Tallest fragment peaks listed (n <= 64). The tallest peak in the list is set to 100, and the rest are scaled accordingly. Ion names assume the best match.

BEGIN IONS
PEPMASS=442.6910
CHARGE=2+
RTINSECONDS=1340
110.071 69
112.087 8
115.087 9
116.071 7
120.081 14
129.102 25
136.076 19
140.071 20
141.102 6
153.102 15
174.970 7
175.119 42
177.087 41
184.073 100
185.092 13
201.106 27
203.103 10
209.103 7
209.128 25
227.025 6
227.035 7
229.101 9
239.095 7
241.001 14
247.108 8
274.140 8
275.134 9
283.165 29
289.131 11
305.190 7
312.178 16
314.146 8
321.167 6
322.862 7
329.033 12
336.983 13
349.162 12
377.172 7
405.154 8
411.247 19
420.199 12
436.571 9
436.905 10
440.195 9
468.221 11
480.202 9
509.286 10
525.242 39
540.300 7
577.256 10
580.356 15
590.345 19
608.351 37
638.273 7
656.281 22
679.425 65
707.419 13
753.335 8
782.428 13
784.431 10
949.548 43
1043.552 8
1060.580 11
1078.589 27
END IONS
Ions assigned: 177.087 (y2 +AS) | 314.146 (y3 +H) | 468.221 (y5 +PG) | 525.242 (y6 +G) | 656.281 (y7 +M) | 753.335 (y8 +P) | 377.172 (y8(2+)) | 229.101 (b2 +MP) | 638.273 (y7-H2O) | 201.106 (a2) | 349.162 (int GPGH) | 440.195 (int PMGPG) | 577.256 (int PMGPGH) | 110.071 (immonium H)
Possible sequences:
1) MPMGPGHAS (99%)
Formula: C36H57N11O11S2 | Calculated mass: 883.3680 Da | Error: -0.7 ppm | Share of listed intensity explained: 25% | Bond coverage: 6 of 8 | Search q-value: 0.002 | Species: Homo sapiens | Precursor neutral mass: 883.367 Da | Order not shown by the fragments: P5-G6, A8-S9

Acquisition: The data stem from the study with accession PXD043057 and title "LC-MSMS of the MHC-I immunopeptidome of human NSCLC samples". In terms of species, the sample is from Homo sapiens. Experimental condition: material: lung tumor tissue; clinical group: non-small cell lung carcinoma; extract: MHC class I immunoprecipitation (W6/32), eluted peptides. Data were acquired on peptides that had not been treated with a protease. Recorded on orbitrap.